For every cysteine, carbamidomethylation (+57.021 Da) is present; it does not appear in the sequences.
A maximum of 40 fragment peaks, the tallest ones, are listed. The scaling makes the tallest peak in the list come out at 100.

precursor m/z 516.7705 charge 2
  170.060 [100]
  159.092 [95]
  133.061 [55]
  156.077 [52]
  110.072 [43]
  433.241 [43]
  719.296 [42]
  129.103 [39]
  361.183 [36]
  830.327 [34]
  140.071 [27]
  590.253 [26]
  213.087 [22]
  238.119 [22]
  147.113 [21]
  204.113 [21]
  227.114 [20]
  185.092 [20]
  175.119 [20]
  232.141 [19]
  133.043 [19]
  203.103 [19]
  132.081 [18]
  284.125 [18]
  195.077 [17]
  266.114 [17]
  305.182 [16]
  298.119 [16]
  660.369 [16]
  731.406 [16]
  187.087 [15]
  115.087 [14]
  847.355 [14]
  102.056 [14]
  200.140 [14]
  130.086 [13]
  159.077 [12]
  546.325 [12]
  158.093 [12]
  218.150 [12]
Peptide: ETAANIGASAK
Reliability: 0.99
Theoretical neutral mass: 1031.5247 Da
Error: +1.7 ppm
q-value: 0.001
Observed mass: 1031.526 Da
Order not fixed by the main ion series: E1-A3, G7-A8
Fragment assignments:
mz,ion
433.241,y5
129.103,y1-H2O
213.087,b2-H2O
147.113,y1
203.103,a2
284.125,b3-H2O
305.182,y3
660.369,y7
731.406,y8
102.056,a1
200.140,y2-H2O
130.086,y1-NH3
546.325,y6
218.150,y2

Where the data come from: Peptides were generated by digestion with trypsin.